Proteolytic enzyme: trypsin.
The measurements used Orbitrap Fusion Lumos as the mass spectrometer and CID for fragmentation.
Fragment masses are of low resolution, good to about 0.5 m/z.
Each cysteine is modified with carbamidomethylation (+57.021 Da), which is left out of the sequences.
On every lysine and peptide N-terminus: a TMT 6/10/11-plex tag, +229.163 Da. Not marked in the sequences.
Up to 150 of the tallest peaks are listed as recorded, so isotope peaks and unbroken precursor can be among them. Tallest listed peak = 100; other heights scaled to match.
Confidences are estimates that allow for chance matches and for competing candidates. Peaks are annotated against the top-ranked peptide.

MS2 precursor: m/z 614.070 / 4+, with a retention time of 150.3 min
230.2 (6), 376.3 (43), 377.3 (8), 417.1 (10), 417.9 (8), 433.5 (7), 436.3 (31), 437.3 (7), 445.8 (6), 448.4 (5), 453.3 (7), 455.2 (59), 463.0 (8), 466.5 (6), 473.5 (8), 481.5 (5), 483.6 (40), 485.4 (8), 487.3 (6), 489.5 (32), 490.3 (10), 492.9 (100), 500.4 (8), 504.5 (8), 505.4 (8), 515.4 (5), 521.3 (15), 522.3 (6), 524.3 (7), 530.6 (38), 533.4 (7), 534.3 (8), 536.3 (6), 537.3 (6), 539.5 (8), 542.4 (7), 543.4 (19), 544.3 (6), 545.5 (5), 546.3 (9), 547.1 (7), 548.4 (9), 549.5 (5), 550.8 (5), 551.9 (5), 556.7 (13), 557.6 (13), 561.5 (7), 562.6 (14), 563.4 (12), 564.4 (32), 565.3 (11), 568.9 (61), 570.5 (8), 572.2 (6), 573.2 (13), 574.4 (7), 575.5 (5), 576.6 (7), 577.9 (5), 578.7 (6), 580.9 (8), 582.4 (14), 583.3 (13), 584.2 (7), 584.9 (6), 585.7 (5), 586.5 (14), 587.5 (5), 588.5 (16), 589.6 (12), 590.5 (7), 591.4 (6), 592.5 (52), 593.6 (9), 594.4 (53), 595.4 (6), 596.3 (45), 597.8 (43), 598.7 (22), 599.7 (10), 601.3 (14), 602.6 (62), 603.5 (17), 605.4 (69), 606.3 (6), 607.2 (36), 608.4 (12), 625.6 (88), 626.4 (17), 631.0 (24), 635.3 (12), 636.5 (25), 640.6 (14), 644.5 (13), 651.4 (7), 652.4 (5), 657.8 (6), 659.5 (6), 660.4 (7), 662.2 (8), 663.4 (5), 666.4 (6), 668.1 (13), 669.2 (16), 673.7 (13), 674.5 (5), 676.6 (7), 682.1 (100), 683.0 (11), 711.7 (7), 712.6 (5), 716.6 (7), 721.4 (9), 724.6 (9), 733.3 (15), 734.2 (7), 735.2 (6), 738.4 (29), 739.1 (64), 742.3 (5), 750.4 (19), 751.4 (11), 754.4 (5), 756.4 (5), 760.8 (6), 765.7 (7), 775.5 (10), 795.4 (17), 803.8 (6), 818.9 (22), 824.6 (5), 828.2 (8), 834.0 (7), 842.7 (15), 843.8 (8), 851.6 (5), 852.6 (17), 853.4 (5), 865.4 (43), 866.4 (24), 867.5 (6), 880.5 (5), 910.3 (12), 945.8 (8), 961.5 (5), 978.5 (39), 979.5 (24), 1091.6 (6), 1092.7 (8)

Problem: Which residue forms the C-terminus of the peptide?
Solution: Arginine, R.

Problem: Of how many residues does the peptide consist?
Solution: A total of 18 residues.

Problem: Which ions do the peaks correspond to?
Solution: 436.3 = y3; 564.4 = y4; 635.3 = y5; 750.4 = y6; 865.4 = y7; 978.5 = y8; 1091.6 = y9; 605.4 = b3; 625.6 = b8++; 682.1 = b9++; 455.2 = b9+++; 738.4 = b10++; 530.6 = b11+++; 852.6 = b12++; 568.9 = b12+++; 910.3 = b13++; 607.2 = b13+++; 961.5 = y8-NH3; 492.9 = b6++ or b10+++; 546.3 = y9++ or y4-H2O; 437.3 = y3 13C; 565.3 = y4 13C; 606.3 = b3 13C; 751.4 = y6 13C; 866.4 = y7 13C; 979.5 = y8 13C

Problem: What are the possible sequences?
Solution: NNFEHIQHIIIDDAQNFR
Confidence in the match: secure, 99%